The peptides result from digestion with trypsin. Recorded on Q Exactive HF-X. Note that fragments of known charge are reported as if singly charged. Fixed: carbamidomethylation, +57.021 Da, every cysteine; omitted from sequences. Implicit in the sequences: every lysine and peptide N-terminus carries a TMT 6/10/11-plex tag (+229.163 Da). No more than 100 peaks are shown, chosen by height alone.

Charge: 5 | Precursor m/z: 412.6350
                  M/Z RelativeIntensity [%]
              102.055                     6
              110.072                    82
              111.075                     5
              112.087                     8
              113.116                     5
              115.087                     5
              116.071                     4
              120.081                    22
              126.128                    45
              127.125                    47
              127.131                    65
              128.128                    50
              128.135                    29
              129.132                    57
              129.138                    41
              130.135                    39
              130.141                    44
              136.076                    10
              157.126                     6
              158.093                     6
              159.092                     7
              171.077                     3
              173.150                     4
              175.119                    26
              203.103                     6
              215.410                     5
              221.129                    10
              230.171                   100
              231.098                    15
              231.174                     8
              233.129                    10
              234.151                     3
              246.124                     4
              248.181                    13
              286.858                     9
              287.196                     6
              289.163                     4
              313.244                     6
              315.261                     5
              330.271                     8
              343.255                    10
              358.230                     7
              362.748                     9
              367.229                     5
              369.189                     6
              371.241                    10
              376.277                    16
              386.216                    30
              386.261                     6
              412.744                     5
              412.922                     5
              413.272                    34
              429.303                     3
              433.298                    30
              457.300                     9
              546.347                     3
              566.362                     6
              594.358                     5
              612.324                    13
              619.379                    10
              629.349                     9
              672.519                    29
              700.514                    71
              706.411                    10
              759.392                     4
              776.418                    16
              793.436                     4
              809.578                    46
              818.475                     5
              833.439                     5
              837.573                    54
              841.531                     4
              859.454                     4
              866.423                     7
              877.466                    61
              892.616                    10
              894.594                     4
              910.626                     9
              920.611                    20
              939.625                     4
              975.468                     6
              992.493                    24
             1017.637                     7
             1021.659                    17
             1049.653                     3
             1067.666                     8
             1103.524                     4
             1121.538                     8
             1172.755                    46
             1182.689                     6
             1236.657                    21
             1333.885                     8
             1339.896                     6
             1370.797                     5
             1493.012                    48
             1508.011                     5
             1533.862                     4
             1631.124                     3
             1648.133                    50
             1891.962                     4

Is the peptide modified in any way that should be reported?
Yes, as follows: deamidation on N6.

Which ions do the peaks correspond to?
y1 +R (175.119); y3 +GG (289.163); y4 +P (386.216); y6 +SR (629.349); y7 +F (776.418); y8 +T (877.466); y9 +N(deam) (992.493); y10 +E (1121.538); b1 +L (343.255); b2 +K (700.514); b3 +H (837.573); b5 +TE (1067.666); b6 +N(deam) (1182.689); y1-NH3 (158.093); y4-NH3 (369.189); y6-NH3 (612.324); y7-NH3 (759.392); y8-H2O (859.454); y9-NH3 (975.468); y10-H2O (1103.524); b4-H2O (920.611); b5-H2O (1049.653); a1 (315.261); a2 (672.519); a3 (809.578); int(TE-CO) (203.103); int(TE) (231.098); imm(E) (102.055); imm(H) (110.072); imm(R-NH3) (112.087); imm(F) (120.081); whole tag (230.171); tag reporter (126.128); tag reporter (127.125); tag reporter (127.131); tag reporter (128.128); tag reporter (128.135); tag reporter (129.132); tag reporter (129.138); tag reporter (130.135); tag reporter (130.141); imm(H) isotope (111.075); whole tag isotope (231.174)

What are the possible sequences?
LKHTEN(deam)TFSRPGGR, 99%

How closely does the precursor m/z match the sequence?
theoretical_mz=412.6348; error=+0.5 ppm.

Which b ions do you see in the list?
b1, b2, b3, b5 and b6.

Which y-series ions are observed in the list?
y1, y3, y4, y6, y7, y8, y9 and y10.